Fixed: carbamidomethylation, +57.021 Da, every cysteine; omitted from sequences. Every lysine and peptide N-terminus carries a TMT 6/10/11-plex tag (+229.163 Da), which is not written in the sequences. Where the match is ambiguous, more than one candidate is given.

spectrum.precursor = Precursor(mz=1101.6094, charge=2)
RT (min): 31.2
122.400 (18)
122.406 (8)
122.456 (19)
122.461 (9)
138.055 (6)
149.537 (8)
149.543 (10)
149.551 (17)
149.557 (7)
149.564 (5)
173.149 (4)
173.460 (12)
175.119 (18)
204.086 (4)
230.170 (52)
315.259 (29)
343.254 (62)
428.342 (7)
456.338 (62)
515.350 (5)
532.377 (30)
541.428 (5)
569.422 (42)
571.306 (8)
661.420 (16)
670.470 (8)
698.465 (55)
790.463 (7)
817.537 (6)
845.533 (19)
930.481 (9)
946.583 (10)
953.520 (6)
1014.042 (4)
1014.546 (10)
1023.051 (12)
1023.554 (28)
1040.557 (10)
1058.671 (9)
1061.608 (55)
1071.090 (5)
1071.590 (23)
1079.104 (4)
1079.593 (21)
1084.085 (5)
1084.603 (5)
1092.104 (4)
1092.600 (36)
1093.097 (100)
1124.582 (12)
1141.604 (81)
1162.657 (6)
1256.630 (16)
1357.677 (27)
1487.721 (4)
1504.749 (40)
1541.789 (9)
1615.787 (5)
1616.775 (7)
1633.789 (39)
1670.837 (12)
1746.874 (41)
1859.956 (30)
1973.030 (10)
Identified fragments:
- 175.119: y1
- 532.377: y2
- 661.420: y3
- 790.463: y4
- 953.520: y5
- 1040.557: y6
- 1141.604: y7
- 571.306: y7 2+
- 1256.630: y8
- 1357.677: y9
- 1504.749: y10
- 1633.789: y11
- 1746.874: y12
- 1859.956: y13
- 930.481: y13 2+
- 343.254: b1
- 456.338: b2
- 569.422: b3
- 698.465: b4
- 845.533: b5
- 946.583: b6
- 1061.608: b7
- 1162.657: b8
- 1541.789: b11
- 1670.837: b12
- 1014.546: b13 2+
- 515.350: y2-NH3
- 1124.582: y7-NH3
- 1487.721: y10-NH3
- 1615.787: y11-H2O
- 1616.775: y11-NH3
- 315.259: a1
- 428.342: a2
- 541.428: a3
- 670.470: a4
- 817.537: a5
- 1092.600: precursor-H2O 2+
- 1093.097: precursor-NH3 2+
- 230.170: tag ion
Sequences that fit:
#1 LLLEFTDTSYEEKR (99%)
Mods: only the fixed ones; Elemental formula: C94[13C]8H162N20[15N]2O31; Theoretical neutral mass: 2201.1985 Da; Intensity explained: 79%; Cleavages seen: 13 of 13; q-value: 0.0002; Protein match: Glutathione S-transferase Mu 3 (GSTM3, P21266); Location: 23-36; Organism: Homo sapiens; Order not shown by the fragments: none

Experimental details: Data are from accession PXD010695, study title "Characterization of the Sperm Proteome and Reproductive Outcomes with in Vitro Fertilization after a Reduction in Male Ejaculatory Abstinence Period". The sample material stems from Homo sapiens. Sample conditions: material: sperm from semen; clinical group: normal. Proteins were digested with trypsin. Instrument and fragmentation method: Orbitrap Fusion, HCD.